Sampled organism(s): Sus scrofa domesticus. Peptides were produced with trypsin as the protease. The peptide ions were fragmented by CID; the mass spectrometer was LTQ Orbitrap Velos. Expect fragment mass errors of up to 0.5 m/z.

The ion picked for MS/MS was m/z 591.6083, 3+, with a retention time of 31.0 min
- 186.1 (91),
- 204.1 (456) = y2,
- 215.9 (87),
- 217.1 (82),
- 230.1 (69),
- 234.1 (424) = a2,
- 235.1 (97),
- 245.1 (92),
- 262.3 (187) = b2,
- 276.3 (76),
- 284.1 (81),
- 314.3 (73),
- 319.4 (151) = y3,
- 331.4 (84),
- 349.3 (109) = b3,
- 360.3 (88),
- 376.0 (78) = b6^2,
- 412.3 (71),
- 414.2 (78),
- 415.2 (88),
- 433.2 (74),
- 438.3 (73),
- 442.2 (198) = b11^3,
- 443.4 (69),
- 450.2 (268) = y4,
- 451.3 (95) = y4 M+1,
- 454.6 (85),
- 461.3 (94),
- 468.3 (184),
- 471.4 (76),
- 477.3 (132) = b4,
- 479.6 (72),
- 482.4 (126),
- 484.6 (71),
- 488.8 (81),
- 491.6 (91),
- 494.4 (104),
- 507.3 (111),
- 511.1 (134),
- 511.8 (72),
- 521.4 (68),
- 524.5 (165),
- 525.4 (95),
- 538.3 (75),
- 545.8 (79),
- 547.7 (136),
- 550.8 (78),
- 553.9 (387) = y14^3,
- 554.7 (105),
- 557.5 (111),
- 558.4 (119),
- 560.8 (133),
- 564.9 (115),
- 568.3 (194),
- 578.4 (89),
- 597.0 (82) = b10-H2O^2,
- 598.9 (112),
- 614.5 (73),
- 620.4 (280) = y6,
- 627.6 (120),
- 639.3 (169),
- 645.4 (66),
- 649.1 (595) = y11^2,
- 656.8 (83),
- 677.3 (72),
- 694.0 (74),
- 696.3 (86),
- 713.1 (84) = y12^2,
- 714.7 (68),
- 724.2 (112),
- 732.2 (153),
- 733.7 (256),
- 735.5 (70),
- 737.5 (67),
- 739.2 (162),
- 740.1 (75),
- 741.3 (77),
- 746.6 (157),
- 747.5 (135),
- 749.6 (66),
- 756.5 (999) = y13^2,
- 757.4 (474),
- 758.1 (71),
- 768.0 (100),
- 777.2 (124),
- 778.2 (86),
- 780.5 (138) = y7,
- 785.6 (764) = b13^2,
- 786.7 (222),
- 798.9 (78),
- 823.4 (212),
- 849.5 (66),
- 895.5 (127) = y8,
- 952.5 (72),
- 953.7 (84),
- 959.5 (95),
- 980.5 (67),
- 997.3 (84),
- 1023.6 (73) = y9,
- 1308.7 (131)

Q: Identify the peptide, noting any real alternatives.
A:
1. NFSKLC(+57.02)KDC(+57.02)GIMDGK (confidence 99%)

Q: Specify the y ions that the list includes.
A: y2, y3, y4, y6, y7, y8, y9, y11, y12, y13 and y14.

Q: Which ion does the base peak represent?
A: Assignment for m/z 756.5: y13^2, i.e. the last 13 residues (SKLCKDCGIMDGK), charge 2+.

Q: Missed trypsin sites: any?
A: 2, namely after K4 and K7.

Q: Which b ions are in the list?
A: b2, b3, b4, b6, b11 and b13.